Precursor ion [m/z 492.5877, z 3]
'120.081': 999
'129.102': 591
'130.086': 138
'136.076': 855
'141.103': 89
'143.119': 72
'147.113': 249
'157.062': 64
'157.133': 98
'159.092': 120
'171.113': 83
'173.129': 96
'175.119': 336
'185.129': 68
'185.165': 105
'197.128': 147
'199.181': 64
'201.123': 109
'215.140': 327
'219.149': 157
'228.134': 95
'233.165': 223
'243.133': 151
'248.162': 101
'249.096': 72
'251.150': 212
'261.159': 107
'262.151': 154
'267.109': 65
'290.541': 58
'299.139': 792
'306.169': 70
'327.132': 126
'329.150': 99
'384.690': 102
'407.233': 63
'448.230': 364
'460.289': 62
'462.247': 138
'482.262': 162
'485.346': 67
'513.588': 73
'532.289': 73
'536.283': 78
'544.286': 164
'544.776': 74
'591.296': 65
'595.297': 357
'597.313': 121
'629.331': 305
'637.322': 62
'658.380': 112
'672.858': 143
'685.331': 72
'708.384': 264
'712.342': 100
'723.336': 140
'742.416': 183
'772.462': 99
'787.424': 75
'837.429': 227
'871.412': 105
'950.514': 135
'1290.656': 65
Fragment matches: 175.12 = y_1, 262.15 = y_2, 448.23 = y_3, 595.30 = y_4, 708.38 = y_5, 837.43 = y_6, 950.51 = y_7, 544.29 = y_8^2, 672.86 = y_10^2, 384.69 = b_6^2, 120.08 = imm(F), 159.09 = imm(W)
Proposed peptides: {"MKEHLELFWSR": "secure"}
Modifications: none
Formula: C68H102N18O17S
Monoisotopic mass: 1474.7391 Da
Mass error: +1.5 ppm
Matched intensity: 30%
Bonds covered: 9 of 10
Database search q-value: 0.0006

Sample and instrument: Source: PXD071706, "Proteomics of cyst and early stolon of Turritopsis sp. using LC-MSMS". Sample conditions: organism: Turritopsis sp; material: early stolon; treatment: mechanical injury. The protease here was trypsin. Spectra were acquired by HCD fragmentation; the instrument was LTQ Orbitrap.